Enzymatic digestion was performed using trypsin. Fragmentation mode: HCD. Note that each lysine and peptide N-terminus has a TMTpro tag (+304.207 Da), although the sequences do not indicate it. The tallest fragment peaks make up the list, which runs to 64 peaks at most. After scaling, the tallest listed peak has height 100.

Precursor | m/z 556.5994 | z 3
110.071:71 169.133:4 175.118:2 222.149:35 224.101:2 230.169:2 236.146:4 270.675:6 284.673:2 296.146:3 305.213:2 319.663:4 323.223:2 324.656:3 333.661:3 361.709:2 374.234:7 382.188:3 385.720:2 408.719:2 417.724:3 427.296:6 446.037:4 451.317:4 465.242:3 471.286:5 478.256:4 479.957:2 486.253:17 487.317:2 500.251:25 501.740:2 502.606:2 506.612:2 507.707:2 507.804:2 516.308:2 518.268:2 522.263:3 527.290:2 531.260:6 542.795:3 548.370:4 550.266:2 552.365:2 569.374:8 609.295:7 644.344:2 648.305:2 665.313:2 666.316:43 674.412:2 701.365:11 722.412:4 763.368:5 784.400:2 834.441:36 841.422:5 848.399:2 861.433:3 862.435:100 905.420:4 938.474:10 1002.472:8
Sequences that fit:
#1 S[Phospho]PPPGM[Oxidation]GLNQNR - near certain, 99%
Monoisotopic mass: 1666.7823 Da | Precursor error: -3.5 ppm | Cleavages seen: 8 of 11 | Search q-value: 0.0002 | Observed mass: 1666.776 Da
Assigned peaks:
mz,ion
666.316,b3
701.365,y6
938.474,y9-CH4SO
1002.472,y9
531.260,y4
841.422,y8-CH4SO
763.368,b4
471.286,b2-H3PO4
905.420,y8
722.412,b5-H3PO4
550.266,y10++
305.213,whole tag
648.305,b3-H2O
501.740,y9++
175.118,y1
848.399,y7
518.268,y10-CH4SO++
644.344,y5
784.400,y7-CH4SO